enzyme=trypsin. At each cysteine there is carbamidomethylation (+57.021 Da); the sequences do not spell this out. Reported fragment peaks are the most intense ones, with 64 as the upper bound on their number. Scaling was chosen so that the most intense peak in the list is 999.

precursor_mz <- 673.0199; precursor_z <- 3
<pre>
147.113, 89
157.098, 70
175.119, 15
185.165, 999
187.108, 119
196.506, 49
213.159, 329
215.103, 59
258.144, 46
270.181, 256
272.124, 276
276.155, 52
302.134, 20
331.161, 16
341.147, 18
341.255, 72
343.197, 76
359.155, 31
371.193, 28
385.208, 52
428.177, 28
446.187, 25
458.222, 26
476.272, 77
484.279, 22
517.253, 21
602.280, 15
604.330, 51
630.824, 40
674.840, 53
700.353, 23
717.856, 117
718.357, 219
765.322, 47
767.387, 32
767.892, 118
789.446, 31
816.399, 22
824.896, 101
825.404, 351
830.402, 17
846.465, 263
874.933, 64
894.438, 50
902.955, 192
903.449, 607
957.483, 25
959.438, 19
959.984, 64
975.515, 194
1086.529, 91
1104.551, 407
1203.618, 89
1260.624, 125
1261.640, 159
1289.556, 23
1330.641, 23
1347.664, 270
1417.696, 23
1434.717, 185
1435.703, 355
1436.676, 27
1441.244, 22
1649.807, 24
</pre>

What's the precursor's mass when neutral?
A neutral mass of 2016.038 Da follows from (m/z − 1.00728) × 3.

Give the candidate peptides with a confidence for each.
1) VIGVDVSSGVEEGGKQSLEK (0.99)

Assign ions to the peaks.
y1 (147.113), internal GV (157.098), a2 (185.165), internal VS (187.108), b2 (213.159), internal VD (215.103), y2-H2O (258.144), b3 (270.181), internal GVD (272.124), y2 (276.155), internal DVS (302.134), internal VSSG (331.161), internal GVDV (371.193), internal IGVD (385.208), internal QSLE (458.222), y4 (476.272), b5 (484.279), y5 (604.330), y12++ (630.824), y14++ (717.856), y15++ (767.387), y7 (789.446), y16-NH3++ (816.399), y16++ (824.896), y8 (846.465), y18-NH3++ (894.438), y18++ (902.955), y9 (975.515), y10-H2O (1086.529), y10 (1104.551), y11 (1203.618), y13-NH3 (1330.641), y13 (1347.664), y14 (1434.717)

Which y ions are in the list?
y1, y2, y4, y5, y7, y8, y9, y10, y11, y12, y13, y14, y15, y16 and y18.

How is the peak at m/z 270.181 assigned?
Ion: b3. m/z: 270.181. Corresponds to the first 3 residues (VIG), charge 1+.